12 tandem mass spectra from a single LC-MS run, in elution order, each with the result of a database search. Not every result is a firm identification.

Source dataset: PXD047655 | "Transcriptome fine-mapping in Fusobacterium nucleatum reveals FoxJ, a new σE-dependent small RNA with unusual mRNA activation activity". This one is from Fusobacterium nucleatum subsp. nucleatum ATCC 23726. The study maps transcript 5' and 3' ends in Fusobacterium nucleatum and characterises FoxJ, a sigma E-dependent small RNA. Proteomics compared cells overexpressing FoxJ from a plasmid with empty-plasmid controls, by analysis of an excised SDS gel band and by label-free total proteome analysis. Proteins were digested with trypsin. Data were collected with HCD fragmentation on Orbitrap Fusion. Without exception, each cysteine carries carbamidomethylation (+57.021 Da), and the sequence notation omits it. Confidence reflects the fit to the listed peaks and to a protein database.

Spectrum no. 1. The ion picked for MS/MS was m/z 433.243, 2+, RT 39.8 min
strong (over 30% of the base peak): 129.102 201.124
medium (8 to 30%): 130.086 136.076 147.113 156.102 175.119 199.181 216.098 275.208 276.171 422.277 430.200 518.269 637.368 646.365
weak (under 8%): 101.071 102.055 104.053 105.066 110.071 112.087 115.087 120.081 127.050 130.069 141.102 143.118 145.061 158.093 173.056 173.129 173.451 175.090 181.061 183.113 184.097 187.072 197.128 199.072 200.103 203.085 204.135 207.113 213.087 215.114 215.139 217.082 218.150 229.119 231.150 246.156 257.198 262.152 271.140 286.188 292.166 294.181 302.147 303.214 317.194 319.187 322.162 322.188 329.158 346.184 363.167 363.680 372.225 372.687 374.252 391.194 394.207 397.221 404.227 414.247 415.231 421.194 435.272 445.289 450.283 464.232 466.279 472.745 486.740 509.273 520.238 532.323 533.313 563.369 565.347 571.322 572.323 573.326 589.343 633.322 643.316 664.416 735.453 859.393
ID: unknown

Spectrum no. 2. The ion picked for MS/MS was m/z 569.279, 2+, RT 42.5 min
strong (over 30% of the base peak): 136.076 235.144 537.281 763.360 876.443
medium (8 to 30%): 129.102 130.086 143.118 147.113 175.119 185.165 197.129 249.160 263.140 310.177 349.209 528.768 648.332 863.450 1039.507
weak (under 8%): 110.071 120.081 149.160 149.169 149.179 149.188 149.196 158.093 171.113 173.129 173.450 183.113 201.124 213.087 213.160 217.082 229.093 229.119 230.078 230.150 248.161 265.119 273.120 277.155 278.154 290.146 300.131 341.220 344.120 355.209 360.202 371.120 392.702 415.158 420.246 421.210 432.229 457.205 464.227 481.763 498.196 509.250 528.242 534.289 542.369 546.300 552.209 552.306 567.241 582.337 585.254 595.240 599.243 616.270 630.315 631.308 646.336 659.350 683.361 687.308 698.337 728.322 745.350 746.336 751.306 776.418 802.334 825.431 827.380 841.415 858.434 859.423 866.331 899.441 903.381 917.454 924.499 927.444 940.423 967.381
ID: unidentified
Part of the spectrum fits: VYLDNNATTK, charge 2, m/z 569.79; its peaks: 147.113 is y1; 248.161 is y2; 263.140 is b2; 349.209 is y3; 420.246 is y4; 534.289 is y5; 648.332 is y6; 763.360 is y7; 876.443 is y8; 1039.507 is y9

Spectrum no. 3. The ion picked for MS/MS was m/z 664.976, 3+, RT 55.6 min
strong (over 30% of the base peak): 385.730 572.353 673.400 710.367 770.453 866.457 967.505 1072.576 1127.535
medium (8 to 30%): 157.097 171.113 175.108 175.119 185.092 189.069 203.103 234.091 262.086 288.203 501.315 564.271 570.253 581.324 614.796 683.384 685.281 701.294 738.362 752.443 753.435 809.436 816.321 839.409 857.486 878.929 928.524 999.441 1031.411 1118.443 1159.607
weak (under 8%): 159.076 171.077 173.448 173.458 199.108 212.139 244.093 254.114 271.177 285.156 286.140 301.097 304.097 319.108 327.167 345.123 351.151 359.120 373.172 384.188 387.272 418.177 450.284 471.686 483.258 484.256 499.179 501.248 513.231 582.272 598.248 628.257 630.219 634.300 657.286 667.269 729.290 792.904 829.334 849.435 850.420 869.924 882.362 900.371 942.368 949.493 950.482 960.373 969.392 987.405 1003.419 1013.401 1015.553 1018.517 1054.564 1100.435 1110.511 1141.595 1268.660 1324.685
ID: none found
Part of the spectrum fits: TTCTGVEMFRK, charge 2, m/z 665.32; its peaks: 203.103 is b2; 450.284 is y3; 581.324 is y4; 710.367 is y5; 809.436 is y6; 866.457 is y7; 967.505 is y8; 1127.535 is y9

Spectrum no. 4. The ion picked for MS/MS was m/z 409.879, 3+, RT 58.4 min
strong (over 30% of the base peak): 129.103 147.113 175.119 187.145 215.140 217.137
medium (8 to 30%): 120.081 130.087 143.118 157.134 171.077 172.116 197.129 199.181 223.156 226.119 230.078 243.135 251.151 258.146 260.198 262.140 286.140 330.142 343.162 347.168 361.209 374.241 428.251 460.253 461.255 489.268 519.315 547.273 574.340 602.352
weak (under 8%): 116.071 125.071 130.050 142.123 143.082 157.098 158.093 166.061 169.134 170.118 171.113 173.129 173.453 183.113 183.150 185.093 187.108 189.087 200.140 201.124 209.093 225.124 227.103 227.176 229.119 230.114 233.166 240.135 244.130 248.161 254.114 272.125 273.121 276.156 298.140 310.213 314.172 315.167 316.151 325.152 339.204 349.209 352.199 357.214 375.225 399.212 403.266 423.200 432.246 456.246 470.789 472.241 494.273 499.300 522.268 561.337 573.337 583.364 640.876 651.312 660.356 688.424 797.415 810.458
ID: no confident match

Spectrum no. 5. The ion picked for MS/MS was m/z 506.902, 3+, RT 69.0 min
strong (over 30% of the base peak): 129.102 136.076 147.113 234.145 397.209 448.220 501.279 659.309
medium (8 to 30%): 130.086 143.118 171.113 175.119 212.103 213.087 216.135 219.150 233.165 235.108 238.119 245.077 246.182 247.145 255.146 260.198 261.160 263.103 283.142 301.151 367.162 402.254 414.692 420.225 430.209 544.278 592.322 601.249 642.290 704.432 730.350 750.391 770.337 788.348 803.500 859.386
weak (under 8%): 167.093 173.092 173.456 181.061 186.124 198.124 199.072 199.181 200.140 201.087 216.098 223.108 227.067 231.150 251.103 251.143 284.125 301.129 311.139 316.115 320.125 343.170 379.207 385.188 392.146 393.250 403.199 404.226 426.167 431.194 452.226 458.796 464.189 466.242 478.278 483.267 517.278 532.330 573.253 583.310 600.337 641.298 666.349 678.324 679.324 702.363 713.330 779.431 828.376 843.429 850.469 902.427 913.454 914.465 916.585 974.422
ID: unassigned
Part of the spectrum fits: KGDFPNAEDFYSK, charge 3, m/z 506.57; its peaks: 147.113 is y1; 186.124 is b2; 234.145 is y2; 301.151 is b3; 397.209 is y3; 448.220 is b4; 544.278 is y4; 730.350 is b7; 788.348 is y6; 859.386 is y7; 974.422 is b9

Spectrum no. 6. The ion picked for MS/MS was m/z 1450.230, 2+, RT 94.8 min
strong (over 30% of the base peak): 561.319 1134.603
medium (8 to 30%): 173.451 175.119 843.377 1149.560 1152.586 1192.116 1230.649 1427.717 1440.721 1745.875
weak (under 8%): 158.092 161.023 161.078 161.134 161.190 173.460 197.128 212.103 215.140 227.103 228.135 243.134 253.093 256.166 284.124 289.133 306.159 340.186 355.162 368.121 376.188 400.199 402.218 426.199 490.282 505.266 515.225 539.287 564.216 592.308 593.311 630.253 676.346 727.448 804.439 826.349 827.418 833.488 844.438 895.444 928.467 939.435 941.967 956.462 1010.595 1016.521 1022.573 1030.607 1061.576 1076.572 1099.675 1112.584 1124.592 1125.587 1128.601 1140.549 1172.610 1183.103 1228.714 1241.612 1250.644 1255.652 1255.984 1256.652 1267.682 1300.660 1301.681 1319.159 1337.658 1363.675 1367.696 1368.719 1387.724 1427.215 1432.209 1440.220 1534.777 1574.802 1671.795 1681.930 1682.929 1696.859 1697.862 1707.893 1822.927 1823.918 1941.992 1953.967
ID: no confident match

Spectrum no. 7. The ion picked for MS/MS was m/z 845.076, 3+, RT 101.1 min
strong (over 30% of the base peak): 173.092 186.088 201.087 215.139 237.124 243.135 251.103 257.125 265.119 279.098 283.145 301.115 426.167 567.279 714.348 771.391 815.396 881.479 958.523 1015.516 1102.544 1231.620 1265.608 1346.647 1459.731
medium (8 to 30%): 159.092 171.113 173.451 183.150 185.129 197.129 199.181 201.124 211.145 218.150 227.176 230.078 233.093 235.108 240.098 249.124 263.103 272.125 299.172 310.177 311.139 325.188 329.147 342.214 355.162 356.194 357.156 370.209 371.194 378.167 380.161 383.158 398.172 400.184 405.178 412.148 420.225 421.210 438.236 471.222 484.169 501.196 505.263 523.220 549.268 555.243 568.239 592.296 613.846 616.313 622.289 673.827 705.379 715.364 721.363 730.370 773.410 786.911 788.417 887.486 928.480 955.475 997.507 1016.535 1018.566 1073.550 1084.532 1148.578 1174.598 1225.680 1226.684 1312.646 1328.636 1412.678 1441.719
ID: not identified
Part of the spectrum fits: YDFYSSLTFEQYK, charge 2, m/z 845.89; its peaks: 279.098 is b2; 310.177 is y2; 426.167 is b3; 438.236 is y3; 567.279 is y4; 714.348 is y5; 815.396 is y6; 928.480 is y7; 1015.516 is y8; 1102.544 is y9; 1265.608 is y10; 1412.678 is y11

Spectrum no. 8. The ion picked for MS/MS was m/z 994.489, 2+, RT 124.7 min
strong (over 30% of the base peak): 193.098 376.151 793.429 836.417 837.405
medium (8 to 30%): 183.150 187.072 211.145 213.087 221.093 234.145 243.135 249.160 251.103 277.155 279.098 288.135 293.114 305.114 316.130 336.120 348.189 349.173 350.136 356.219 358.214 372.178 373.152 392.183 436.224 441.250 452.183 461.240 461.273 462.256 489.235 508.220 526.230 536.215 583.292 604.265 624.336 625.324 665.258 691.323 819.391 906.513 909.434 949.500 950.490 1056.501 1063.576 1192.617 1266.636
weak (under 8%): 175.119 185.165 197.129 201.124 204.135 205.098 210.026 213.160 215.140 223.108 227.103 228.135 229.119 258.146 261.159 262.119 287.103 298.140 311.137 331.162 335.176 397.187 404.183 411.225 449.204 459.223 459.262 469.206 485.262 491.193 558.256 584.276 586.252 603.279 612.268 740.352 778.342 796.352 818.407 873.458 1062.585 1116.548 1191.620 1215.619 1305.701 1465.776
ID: unknown

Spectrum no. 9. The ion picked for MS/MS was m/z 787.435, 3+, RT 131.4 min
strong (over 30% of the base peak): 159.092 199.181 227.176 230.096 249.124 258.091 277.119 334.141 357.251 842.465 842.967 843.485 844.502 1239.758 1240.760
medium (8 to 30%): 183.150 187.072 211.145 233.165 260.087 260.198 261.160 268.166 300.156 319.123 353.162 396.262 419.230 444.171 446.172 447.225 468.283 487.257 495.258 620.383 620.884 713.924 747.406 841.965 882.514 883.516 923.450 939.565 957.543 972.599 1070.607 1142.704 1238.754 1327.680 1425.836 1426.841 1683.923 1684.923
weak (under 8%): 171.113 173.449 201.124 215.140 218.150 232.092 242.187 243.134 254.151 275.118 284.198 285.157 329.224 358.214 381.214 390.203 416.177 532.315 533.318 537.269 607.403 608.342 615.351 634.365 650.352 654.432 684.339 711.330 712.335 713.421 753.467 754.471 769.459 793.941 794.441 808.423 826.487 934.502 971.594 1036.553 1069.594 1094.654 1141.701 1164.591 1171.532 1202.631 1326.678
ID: KYNVEIPIIEQVNAVLFENK, 0.65
Peak annotations: 261.160 is y2; 390.203 is y3; 537.269 is y4; 650.352 is y5; 747.406 is b6; 934.502 is y8; 957.543 is b8

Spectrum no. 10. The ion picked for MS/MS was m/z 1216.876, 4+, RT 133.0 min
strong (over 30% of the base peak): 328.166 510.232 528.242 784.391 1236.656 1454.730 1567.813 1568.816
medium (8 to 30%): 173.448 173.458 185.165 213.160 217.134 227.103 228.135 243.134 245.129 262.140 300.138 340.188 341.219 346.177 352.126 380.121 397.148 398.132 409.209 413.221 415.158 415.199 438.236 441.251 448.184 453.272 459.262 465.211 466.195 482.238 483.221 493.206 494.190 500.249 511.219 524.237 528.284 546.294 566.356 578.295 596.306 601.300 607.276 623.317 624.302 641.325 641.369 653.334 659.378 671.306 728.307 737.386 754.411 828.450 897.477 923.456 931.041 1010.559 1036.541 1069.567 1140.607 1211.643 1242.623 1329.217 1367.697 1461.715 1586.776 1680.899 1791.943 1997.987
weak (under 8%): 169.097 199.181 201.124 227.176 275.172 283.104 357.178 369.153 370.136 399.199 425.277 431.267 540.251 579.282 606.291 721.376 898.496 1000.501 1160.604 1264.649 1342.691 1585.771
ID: not identified

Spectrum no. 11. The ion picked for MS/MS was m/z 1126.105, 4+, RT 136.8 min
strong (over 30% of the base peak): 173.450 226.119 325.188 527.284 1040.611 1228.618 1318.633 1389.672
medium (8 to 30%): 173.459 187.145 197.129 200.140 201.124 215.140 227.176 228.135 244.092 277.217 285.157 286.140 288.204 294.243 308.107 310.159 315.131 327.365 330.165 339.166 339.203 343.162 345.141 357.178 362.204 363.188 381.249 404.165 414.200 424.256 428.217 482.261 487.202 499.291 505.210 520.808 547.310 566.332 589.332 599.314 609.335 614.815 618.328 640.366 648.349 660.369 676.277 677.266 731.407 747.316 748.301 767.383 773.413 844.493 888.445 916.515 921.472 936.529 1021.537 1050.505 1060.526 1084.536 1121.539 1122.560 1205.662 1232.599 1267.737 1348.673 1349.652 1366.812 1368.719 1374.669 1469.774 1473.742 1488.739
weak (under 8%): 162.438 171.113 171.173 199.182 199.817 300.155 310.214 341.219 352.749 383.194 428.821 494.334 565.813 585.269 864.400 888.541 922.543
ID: not identified

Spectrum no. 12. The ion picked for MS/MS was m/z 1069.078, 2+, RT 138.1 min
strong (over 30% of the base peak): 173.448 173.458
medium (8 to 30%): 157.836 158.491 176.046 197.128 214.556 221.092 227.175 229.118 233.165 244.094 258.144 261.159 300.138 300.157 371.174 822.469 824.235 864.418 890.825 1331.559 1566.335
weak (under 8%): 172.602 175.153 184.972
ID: no reliable match